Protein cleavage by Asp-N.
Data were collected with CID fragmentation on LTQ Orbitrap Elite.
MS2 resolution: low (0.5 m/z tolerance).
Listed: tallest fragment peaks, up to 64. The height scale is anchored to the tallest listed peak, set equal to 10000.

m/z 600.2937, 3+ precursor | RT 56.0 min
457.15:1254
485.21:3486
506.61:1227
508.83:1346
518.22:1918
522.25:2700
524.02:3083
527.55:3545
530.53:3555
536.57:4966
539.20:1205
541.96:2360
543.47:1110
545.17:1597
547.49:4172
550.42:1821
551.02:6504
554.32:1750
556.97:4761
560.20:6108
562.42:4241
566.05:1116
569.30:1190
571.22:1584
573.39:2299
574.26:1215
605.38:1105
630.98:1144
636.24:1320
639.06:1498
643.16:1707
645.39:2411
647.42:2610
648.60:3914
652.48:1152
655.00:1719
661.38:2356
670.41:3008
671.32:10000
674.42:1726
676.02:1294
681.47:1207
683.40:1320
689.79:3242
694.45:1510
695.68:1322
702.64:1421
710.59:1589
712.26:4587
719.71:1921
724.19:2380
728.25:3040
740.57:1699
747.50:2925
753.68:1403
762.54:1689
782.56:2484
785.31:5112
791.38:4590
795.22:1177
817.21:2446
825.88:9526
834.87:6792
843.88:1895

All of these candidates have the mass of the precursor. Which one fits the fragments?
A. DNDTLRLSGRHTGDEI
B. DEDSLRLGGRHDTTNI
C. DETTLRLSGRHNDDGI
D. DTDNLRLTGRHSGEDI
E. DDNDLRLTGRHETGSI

(E)
Matched b and y ions per candidate: 6 for A, 6 for B, 4 for C, 3 for D and 10 for E.

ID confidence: very strong, 99%
Marked peaks: 643.16 y_6, 670.41 y_12++, 728.25 y_13++, 785.31 y_14++, 647.42 b_11++, 762.54 b_13++, 834.87 b_15++, 712.26 b_12++ or b_6-NH3